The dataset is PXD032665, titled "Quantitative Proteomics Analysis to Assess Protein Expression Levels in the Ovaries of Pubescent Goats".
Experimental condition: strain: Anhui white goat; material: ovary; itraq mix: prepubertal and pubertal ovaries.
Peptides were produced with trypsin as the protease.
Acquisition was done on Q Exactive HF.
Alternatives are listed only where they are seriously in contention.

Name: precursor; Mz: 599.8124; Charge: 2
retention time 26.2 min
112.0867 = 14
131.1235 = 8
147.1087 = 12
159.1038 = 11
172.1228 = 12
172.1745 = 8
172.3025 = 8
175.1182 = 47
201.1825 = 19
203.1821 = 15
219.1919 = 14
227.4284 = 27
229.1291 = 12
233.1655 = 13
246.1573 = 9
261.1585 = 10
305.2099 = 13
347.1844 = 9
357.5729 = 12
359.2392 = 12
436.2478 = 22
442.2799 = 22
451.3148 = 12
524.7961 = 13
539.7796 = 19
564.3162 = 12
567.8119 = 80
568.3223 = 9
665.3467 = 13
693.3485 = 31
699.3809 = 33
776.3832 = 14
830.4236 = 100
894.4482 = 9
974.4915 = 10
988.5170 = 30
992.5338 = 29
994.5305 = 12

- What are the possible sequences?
  [+304.2054]-MQEM[+15.9949]IAR, high

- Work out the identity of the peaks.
  175.1182  y1
246.1573  y2
359.2392  y3
436.2478  b1
564.3162  b2
693.3485  b3
229.1291  y2-NH3
699.3809  y6-CH4SO
776.3832  b4-CH4SO
665.3467  a3
567.8119  prec-CH4SO^2
112.0867  R-NH3 immonium
305.2099  whole tag

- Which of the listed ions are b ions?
  b1, b2 and b3.

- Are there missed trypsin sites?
  Count: 0.

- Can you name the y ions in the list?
  y1, y2 and y3.

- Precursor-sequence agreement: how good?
  Expected m/z 599.8149; deviation -4.2 ppm.